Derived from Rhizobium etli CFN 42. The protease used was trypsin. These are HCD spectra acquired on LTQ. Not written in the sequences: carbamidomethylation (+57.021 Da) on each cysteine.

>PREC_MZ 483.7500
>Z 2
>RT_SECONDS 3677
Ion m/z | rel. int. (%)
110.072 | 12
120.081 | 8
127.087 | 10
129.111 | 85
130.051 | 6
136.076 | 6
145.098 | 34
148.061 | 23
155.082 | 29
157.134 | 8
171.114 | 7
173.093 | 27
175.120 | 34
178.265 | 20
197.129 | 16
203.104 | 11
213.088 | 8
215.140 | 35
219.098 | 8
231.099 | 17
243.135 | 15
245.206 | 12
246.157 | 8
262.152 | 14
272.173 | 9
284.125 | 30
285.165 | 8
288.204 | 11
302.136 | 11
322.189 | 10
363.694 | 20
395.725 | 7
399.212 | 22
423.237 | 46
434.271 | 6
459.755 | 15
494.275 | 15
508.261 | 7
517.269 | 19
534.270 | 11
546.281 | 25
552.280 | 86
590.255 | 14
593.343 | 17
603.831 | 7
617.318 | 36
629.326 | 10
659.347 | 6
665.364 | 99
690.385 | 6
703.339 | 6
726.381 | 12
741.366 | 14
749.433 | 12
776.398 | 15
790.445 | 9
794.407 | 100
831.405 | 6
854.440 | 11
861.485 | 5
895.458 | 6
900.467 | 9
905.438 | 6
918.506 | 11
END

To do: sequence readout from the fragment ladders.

From precursor m/z 483.7500 and charge 2+, the neutral mass comes to 965.485 Da.

y series | from C-terminus | start H2O + H+ (19.018):
y1 175.120: +156.102 = R
y2 322.189: +147.069 = F
y3 423.237: +101.048 = T
y4 552.280: +129.043 = E
y5 665.364: +113.084 = L/I
y6 794.407: +129.043 = E
y7 895.458: +101.051 = T
End of the y ladder to MH+: 71.03 = A

From a start of one proton (1.007), the b ions read from the N-terminal end:
b2 173.093: +172.086 = possibly A + T (order not shown)
b3 302.136: +129.043 = E

Match: ATEIETFR, calculated mass 965.482 Da. Telling L from I takes more than these masses.

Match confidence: very strong, 99%
Annotated peaks:
- y6, 794.407
- y5, 665.364
- y4, 552.280
- y3, 423.237
- internal EI-CO, 215.140
- a2, 145.098
- y1, 175.120
- b3-H2O, 284.125
- b2-H2O, 155.082
- b2, 173.093
- internal TE, 231.099
- y6-H2O, 776.398
- internal EI, 243.135
- internal TE-CO, 203.104
- y4-H2O, 534.270
- b3, 302.136
- y2, 322.189
- internal TE-H2O, 213.088
- imm. F, 120.081
- y7, 895.458